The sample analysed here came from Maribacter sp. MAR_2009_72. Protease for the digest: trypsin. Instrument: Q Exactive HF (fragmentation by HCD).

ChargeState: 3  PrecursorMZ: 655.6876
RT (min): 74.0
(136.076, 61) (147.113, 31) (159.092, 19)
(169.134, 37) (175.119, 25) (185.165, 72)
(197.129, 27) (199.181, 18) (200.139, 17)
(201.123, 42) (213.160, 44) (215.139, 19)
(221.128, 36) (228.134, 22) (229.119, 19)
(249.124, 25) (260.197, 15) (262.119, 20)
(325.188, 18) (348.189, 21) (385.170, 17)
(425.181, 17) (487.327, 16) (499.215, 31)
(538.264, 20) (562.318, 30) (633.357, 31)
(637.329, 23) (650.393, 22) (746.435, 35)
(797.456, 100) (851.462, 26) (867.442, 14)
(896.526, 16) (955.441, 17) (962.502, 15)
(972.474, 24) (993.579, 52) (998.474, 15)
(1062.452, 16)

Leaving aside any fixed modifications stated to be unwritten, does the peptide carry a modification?
Modifications to report: none.

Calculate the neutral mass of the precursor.
Using (m/z − 1.00728) × 3, the mass is 1964.041 Da.

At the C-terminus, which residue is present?
Lysine, symbol K.

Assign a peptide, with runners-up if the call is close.
VIFNPGTENPVFYNLLK
How sure: very high, 99%

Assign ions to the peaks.
y1 147.11
y2 260.20
y4 487.33
y5 650.39
y6 797.46
y7 896.53
y8 993.58
b2 213.16
b9 972.47
y5-17 633.36
a2 185.17
int(PV-28) 169.13
int(PV) 197.13
int(NL-28) 200.14
int(NL) 228.13
int(FN) 262.12
int(PGTE) 385.17
int(FYN) 425.18
int(PGTEN) 499.22
int(FYNL) 538.26
imm Y 136.08

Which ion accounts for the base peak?
The ion observed at m/z 797.456 is y6. It represents the last 6 residues (FYNLLK), charge 1+.

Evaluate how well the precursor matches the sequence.
theoretical_mz=655.6875; error=+0.1 ppm.

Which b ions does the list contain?
b2 and b9.